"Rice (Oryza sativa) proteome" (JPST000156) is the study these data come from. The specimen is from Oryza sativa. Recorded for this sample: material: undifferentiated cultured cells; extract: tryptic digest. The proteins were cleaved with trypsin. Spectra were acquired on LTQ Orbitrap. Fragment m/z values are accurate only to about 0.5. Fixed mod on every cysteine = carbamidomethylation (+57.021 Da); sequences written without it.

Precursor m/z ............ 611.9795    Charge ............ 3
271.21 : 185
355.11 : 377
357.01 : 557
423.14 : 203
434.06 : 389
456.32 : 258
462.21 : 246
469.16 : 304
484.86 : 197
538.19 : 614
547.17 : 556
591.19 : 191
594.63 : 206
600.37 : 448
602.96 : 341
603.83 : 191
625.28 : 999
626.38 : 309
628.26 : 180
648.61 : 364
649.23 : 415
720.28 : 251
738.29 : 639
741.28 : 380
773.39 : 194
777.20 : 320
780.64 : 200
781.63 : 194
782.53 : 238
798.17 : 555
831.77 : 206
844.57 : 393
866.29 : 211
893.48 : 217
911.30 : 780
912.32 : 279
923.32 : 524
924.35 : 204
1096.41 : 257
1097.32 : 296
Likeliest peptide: NGVEEVLGLGQLSDFEK
Confidence in the match: almost certain, 99%
Elemental formula: C80H128N20O29
Monoisotopic mass: 1832.9156 Da
Bonds covered: 12 of 16
Protein: Malate dehydrogenase (Os01g0649100, A2ZW04)
Residues: 301-317
Measured neutral mass: 1832.917 Da
Order taken from the database: N1-G2, E4-V6, F15-E16
Identified fragments: 423.14 (y3) | 538.19 (y4) | 625.28 (y5) | 738.29 (y6) | 866.29 (y7) | 923.32 (y8) | 462.21 (y8^2) | 547.17 (y10^2) | 782.53 (y14^2) | 831.77 (y15^2) | 628.26 (b6) | 741.28 (b7) | 798.17 (b8) | 911.30 (b9) | 456.32 (b9^2) | 484.86 (b10^2) | 1096.41 (b11) | 649.23 (b13^2) | 844.57 (b16^2) | 720.28 (y6-H2O) | 773.39 (y14-H2O^2) | 626.38 (y5+i) | 912.32 (b9+i) | 924.35 (y8+i)